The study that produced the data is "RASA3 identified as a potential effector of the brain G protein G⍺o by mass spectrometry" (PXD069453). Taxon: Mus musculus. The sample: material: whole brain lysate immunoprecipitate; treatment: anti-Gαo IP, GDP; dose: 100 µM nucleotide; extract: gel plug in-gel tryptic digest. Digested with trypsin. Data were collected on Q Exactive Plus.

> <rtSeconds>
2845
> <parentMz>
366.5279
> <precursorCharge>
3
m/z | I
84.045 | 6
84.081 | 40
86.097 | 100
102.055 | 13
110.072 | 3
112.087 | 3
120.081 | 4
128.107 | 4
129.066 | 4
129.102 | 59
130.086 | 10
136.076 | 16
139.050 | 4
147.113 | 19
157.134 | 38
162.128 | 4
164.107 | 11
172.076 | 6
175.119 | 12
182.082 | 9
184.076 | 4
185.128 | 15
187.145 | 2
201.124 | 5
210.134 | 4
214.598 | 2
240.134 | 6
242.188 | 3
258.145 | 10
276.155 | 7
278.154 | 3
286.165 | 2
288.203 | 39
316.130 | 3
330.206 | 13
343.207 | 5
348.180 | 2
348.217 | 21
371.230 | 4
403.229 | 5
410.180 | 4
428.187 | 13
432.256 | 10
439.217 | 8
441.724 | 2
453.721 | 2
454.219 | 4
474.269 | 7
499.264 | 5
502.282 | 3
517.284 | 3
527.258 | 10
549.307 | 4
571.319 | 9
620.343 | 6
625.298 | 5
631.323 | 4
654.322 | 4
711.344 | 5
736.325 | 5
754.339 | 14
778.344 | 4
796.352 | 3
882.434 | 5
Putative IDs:
#1 [Acetyl]-GGDRVPADLR	weak, 60%
#2 [Acetyl]-GGDRVPADIR	very weak, 20%
Mass alone cannot separate the I and L versions.
Measured neutral mass: 1096.562 Da
Fragment ions under the best match:
| m/z | ion |
|---|---|
| 175.119 | y1 |
| 288.203 | y2 |
| 403.229 | y3 |
| 474.269 | y4 |
| 571.319 | y5 |
| 286.165 | y5++ |
| 428.187 | b4 |
| 214.598 | b4++ |
| 527.258 | b5 |
| 348.180 | b7++ |
| 139.050 | b2-H2O |
| 410.180 | b4-H2O |
| 453.721 | b9-NH3++ |
| 129.066 | a2 |
| 499.264 | a5 |
| 86.097 | imm(L/I) |
| 112.087 | imm(R-NH3) |